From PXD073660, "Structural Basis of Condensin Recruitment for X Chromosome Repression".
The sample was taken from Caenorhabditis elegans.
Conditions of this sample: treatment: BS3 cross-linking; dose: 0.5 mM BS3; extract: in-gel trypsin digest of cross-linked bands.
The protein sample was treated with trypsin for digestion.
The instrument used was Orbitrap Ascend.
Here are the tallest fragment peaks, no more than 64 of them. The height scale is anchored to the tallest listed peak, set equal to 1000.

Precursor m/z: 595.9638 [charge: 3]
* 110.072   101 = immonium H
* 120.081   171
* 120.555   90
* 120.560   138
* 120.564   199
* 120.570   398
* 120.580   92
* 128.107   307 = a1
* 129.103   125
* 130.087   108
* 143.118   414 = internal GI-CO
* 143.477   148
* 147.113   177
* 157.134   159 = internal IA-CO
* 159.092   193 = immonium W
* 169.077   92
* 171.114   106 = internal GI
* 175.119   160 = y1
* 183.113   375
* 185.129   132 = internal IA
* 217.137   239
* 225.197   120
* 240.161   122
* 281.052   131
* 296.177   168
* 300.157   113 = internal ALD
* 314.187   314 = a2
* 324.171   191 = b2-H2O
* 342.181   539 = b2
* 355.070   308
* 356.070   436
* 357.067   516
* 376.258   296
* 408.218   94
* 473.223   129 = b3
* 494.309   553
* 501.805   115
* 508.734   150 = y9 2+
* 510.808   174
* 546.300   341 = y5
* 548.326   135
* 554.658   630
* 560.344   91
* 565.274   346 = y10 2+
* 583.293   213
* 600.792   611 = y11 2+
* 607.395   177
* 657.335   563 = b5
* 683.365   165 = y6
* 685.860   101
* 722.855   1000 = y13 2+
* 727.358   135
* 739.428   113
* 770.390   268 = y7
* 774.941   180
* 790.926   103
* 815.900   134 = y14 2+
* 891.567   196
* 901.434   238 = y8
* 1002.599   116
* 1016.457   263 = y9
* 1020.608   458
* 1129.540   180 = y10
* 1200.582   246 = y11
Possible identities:
* [Acetyl]-LWMIALDMSHGINSR 0.75